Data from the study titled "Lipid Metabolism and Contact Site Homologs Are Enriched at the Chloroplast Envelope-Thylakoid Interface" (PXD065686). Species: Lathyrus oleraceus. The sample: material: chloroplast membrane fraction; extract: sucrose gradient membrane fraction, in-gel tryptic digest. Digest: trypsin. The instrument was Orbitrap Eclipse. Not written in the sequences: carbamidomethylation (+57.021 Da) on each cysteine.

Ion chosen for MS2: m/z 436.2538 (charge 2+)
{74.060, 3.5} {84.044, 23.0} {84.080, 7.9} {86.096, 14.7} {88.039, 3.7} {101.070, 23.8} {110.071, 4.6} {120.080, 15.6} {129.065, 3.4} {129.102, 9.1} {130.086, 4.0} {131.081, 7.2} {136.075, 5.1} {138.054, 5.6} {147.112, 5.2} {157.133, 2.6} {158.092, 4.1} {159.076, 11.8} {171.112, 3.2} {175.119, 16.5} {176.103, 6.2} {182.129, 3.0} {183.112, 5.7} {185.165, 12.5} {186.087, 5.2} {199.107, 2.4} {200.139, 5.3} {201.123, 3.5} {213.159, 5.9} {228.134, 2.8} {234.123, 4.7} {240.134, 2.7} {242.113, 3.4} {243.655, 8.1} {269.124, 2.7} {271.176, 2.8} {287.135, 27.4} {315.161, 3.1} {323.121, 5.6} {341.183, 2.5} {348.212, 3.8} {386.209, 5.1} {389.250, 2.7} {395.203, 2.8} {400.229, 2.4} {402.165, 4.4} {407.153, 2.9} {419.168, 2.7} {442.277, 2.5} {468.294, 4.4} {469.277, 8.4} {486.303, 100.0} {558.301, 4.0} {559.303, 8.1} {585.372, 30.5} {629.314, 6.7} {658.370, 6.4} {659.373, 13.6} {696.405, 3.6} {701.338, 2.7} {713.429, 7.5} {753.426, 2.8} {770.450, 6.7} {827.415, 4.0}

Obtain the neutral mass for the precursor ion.
870.493 Da; that is (m/z − 1.00728) times 2.

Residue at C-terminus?
Arginine, symbol R.

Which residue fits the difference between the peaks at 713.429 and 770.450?
The match is glycine (G): gap 57.021, residue mass 57.021.

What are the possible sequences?
TGQVPTLR
Est. probability: 99%
Runners-up: none in contention

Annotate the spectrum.
175.119: y1 +R
389.250: y3 +TL
486.303: y4 +P
243.655: y4++
585.372: y5 +V
713.429: y6 +Q
770.450: y7 +G
159.076: b2 +TG
287.135: b3 +Q
158.092: y1-NH3
271.176: y2-NH3
468.294: y4-H2O
469.277: y4-NH3
696.405: y6-NH3
348.212: y6-H2O++
753.426: y7-NH3
269.124: b3-H2O
74.060: a1
131.081: a2
171.112: PT-CO internal
186.087: GQ internal
199.107: PT internal
200.139: QV-CO internal
228.134: QV internal
84.044: imm. Q-NH3
86.096: imm. L/I
101.070: imm. Q